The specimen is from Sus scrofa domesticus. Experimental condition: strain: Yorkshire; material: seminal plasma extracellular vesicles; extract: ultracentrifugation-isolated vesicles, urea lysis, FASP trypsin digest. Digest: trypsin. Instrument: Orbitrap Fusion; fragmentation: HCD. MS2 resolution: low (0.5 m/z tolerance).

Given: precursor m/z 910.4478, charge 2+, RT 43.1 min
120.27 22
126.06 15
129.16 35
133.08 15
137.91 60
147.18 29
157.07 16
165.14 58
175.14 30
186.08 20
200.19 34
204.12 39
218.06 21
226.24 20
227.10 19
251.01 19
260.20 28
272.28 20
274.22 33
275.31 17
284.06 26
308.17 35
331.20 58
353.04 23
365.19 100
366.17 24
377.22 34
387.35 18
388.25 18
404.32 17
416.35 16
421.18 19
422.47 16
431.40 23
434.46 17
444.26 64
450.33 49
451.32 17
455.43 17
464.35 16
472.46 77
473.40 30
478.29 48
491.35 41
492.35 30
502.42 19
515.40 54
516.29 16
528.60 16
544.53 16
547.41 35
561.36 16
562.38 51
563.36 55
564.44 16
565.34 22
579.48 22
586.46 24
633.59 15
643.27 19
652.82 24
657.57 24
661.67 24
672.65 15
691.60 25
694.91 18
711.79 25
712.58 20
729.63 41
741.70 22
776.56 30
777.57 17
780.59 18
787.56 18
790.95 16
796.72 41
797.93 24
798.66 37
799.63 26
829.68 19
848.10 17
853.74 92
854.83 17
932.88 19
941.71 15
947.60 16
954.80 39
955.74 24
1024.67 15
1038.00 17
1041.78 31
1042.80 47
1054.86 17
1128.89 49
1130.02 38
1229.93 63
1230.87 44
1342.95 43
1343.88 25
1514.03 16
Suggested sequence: FC[Carbamidomethyl]GLLTSSTGPLAAC[Carbamidomethyl]HK (99%)
Modified residues: carbamidomethylation on C2 and carbamidomethylation on C15 | Chemical formula: C78H126N22O24S2 | Error: +2.9 ppm | Backbone bonds with an ion: 13 of 16 | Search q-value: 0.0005 | Precursor neutral mass: 1818.881 Da | Order not fixed by the main ion series: F1-C2, P11-L12, C15-H16
Labelled peaks: {"y1": 147.18, "b2": 308.17, "b3": 365.19, "b3 13C": 366.17, "y3": 444.26, "y4": 515.40, "y4 13C": 516.29, "y5": 586.46, "y7": 796.72, "y8": 853.74, "y8 13C": 854.83, "y9": 954.80, "y9 13C": 955.74, "b10": 1024.67, "y10": 1041.78, "y11": 1128.89, "y11 13C": 1130.02, "y12": 1229.93, "y12 13C": 1230.87, "y13": 1342.95, "y13 13C": 1343.88}